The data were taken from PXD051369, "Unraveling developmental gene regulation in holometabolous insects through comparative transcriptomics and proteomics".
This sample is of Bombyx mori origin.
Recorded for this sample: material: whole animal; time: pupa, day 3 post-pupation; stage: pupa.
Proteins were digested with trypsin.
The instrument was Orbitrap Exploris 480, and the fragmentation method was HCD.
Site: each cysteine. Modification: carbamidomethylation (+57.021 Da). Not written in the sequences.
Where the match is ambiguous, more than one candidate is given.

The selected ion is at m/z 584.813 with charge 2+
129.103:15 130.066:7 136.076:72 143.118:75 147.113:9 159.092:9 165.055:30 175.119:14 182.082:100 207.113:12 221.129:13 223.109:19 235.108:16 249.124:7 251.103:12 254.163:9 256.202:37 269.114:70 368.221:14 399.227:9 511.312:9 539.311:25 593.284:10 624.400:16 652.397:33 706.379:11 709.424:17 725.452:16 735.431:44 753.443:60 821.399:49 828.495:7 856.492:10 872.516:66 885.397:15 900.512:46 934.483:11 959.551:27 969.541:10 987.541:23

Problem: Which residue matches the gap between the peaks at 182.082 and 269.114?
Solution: Observed 87.032, residue mass 87.032, matched to serine (S).

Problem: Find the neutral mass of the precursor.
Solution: Evaluating 2 × (m/z − 1.00728) gives 1167.611 Da.

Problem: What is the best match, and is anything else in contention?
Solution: RPWVLTFSY (very strong)

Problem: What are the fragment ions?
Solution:
* 136.08 = Imm-Y
* 159.09 = Imm-W
* 182.08 = y_1
* 207.11 = internal FS-CO
* 221.13 = internal TF-CO
* 235.11 = internal FS
* 249.12 = internal TF
* 251.10 = y_2-H2O
* 254.16 = b_2
* 269.11 = y_2
* 368.22 = b_6-H2O^2
* 511.31 = a_4
* 539.31 = b_4
* 624.40 = a_5
* 652.40 = b_5
* 725.45 = a_6
* 735.43 = b_6-H2O
* 753.44 = b_6
* 872.52 = a_7
* 900.51 = b_7
* 959.55 = a_8
* 969.54 = b_8-H2O
* 987.54 = b_8

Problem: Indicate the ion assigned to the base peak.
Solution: For m/z 182.082, the assignment is y_1: the last residue (Y), charge 1+.

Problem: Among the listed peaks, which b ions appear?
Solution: b2, b4, b5, b6, b7 and b8.

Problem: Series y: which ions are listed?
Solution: y1 and y2.

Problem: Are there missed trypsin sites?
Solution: No missed sites.